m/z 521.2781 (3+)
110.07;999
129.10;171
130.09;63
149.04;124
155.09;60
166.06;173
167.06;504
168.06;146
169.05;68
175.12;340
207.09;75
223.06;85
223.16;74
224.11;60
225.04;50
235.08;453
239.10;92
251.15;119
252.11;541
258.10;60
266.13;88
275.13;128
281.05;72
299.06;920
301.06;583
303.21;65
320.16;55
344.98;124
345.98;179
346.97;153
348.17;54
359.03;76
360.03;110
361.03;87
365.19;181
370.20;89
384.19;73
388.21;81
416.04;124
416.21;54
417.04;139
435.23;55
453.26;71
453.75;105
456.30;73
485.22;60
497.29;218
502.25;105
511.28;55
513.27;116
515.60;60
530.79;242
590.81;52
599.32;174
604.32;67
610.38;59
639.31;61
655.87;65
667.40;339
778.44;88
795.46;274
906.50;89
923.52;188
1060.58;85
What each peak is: 110.07 immonium H, 175.12 y1, 223.16 internal HI-CO, 224.11 a2, 235.08 b2-NH3, 251.15 internal HI, 252.11 b2, 266.13 internal HQ, 275.13 internal HH, 303.21 y2, 320.16 b5^2, 348.17 b3-NH3, 365.19 b3, 384.19 b6^2, 388.21 internal HIH, 453.75 y8-NH3^2, 485.22 b4-NH3, 497.29 y4, 502.25 b4, 515.60 precursor-NH3^3, 530.79 y9^2, 590.81 y10-NH3^2, 599.32 y10^2, 610.38 y5, 639.31 b5, 655.87 y11^2, 667.40 y6, 778.44 y7-NH3, 795.46 y7, 906.50 y8-NH3, 923.52 y8, 1060.58 y9
Candidates, best first:
1. NHIHHQQGLGHKR (secure)
Formula: C66H104N28O17
Monoisotopic mass: 1560.8134 Da
Precursor error: -0.6 ppm
Matched intensity: 54%
Cleavages seen: 10 of 12
Protein's organism: Saccharomyces cerevisiae
Stretches of unproven order: N1-H2, G10-H11

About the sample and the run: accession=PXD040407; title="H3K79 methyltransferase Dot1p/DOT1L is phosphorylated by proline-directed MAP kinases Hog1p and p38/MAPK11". Sample from Saccharomyces cerevisiae. Peptides analysed by nano-LC-MS/MS with HCD on an Orbitrap (Q Exactive). Experimental condition: material: purified Dot1p protein (gel band). The proteins underwent trypsin digestion. Source instrument: Q Exactive HF.